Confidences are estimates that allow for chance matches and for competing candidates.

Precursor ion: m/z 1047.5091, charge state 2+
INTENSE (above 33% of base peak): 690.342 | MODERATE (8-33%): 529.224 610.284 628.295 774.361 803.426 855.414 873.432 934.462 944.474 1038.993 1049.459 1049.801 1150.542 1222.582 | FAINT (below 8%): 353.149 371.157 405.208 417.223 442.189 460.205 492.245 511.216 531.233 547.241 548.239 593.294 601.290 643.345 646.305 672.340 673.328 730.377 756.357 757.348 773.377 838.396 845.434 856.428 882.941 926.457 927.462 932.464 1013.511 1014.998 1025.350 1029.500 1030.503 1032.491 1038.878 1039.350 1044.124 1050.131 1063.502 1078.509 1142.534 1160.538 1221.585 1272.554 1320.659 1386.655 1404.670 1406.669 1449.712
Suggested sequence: ETTGASVQVASEMLPTSTER, 99%
Elemental formula: C85H144N24O35S | Calculated monoisotopic mass: 2092.9947 Da | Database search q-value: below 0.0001 | Residues whose order the peaks leave open: E1-T2, T3-A5, T18-R20
Ions assigned: 690.34 -> y6, 873.43 -> b9, 803.43 -> y7, 628.30 -> b7-H2O, 934.46 -> y8, 855.41 -> b9-H2O, 1038.99 -> parent-NH3^2, 1150.54 -> y10, 529.22 -> b6-H2O, 944.47 -> b10, 774.36 -> b8, 1063.50 -> y9, 756.36 -> b8-H2O, 1221.59 -> y11, 646.31 -> b7, 1404.67 -> b14, 442.19 -> b5-H2O, 1160.54 -> b12, 1320.66 -> y12, 492.25 -> y4, 757.35 -> b8-NH3, 1142.53 -> b12-H2O, 460.21 -> b5, 845.43 -> a9, 405.21 -> y3, 1386.66 -> b14-H2O, 932.46 -> y18^2, 593.29 -> y5, 371.16 -> b4-H2O, 926.46 -> b10-H2O, 673.33 -> y6-NH3, 547.24 -> b6, 672.34 -> y6-H2O

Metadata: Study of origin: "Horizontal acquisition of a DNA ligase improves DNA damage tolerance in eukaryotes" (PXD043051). This one is from Adineta vaga. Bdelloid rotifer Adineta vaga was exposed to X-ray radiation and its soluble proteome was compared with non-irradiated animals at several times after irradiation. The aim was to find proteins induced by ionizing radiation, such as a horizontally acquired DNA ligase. Recorded for this sample: material: whole animal soluble protein extract. Enzyme: trypsin. Spectra from timsTOF Pro.